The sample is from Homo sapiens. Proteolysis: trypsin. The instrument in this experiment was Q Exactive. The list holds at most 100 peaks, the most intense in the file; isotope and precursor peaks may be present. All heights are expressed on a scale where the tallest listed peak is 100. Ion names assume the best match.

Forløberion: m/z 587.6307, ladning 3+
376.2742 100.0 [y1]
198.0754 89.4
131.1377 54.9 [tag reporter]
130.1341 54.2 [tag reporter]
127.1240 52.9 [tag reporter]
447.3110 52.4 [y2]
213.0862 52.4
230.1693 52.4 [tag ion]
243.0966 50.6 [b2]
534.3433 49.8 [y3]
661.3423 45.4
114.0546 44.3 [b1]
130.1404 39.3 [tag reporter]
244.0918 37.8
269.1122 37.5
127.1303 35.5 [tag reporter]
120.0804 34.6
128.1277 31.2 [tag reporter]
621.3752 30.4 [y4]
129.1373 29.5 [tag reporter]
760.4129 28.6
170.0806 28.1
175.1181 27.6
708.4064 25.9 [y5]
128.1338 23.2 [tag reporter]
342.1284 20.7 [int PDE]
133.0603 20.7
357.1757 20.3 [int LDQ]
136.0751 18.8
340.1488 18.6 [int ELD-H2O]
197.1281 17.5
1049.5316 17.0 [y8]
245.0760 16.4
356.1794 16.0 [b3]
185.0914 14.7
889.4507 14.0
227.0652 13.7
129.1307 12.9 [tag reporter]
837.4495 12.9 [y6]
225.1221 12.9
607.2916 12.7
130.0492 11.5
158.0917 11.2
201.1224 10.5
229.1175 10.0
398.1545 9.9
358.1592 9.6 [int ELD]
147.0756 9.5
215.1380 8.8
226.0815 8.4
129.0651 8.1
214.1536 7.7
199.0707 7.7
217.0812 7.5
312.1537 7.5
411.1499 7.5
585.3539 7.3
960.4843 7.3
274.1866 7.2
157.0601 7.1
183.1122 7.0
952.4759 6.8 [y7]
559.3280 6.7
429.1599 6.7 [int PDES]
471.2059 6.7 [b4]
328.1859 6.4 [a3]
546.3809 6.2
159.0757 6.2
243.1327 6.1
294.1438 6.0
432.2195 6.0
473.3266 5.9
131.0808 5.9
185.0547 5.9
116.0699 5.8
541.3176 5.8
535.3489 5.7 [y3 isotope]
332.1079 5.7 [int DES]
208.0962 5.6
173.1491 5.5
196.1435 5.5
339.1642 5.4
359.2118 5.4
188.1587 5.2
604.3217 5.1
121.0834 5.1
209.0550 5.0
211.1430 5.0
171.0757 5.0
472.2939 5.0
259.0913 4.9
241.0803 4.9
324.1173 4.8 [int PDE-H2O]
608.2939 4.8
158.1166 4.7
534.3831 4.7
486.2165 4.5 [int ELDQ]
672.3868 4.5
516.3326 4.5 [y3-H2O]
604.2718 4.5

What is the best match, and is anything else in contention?
[Acetyl]-AELDQLPDESSSAK[TMT6plex] 99%

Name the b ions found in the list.
b1, b2, b3 and b4.

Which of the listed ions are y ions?
y1, y2, y3, y4, y5, y6, y7 and y8.

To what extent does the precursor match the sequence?
Compared with the calculated m/z (587.6299), the error amounts to +1.4 ppm.

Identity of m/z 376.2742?
m/z: 376.2742 | Ion: y1 | Description: the last residue (K), charge 1+